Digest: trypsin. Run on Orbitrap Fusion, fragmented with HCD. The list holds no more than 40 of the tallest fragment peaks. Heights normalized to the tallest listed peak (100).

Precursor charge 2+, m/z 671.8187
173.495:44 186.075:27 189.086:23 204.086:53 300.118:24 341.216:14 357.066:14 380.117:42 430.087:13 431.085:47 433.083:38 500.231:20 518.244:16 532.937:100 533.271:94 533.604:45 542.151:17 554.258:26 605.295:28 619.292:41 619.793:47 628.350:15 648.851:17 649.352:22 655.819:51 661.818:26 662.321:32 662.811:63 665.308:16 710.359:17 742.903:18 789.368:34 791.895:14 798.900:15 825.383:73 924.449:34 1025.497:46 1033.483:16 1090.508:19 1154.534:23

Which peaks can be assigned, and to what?
189.086 b2+, 300.118 b3-H2O+, 500.231 b5-H2O+, 518.244 b5+, 554.258 y5+, 619.292 b11++, 619.793 b11++ iso1, 662.811 precursor-H2O++, 710.359 y6+, 789.368 b7+, 825.383 y7+, 924.449 y8+, 1025.497 y9+, 1033.483 b9+, 1090.508 b10+, 1154.534 y10+

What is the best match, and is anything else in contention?
TSETVDRPFGFS (99%)

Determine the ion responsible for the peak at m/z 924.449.
m/z 924.449, ion y8+, the last 8 residues (VDRPFGFS), charge 1+.

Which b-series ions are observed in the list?
b2, b5, b7, b9, b10 and b11.

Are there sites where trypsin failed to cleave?
Zero missed sites.